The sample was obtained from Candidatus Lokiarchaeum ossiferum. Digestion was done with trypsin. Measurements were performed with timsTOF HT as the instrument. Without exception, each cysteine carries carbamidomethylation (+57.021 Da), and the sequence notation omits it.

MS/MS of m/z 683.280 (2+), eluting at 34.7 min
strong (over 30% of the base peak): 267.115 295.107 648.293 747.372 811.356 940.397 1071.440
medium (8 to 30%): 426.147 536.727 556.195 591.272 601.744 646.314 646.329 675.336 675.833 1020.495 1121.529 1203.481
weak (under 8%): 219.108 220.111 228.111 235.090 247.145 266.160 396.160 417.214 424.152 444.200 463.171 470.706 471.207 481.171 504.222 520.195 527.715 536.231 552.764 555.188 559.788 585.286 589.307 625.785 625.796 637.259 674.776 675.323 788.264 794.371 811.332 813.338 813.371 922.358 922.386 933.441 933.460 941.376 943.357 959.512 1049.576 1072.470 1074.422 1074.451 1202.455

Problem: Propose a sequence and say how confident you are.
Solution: {"YMMEYGFCHK": 0.99}

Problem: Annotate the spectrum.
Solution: 266.160 (y(2)-H2O), 267.115 (a(2)), 295.107 (b(2)), 424.152 (MEY internal), 426.147 (b(3)), 444.200 (y(3)), 470.706 (y(7)^2+), 471.207 (y(7)^2+ isotope), 527.715 (y(8)-NH3^2+), 536.231 (y(8)^2+), 555.188 (b(4)), 591.272 (y(4)), 601.744 (y(9)^2+), 648.293 (y(5)), 811.356 (y(6)), 922.358 (b(7)), 922.386 (y(7)-H2O), 940.397 (y(7)), 1071.440 (y(8))

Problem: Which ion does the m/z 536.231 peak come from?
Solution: m/z 536.231: y(8)^2+, the last 8 residues (MEYGFCHK), charge 2+.

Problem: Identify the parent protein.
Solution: L-erythro-3,5-diaminohexanoate dehydrogenase N-terminal domain-containing protein (NEF87_002591, A0ABY6HUP6), residues 228 to 237.

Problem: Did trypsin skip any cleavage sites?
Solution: Zero missed sites.

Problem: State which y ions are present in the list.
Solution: y3, y4, y5, y6, y7, y8 and y9.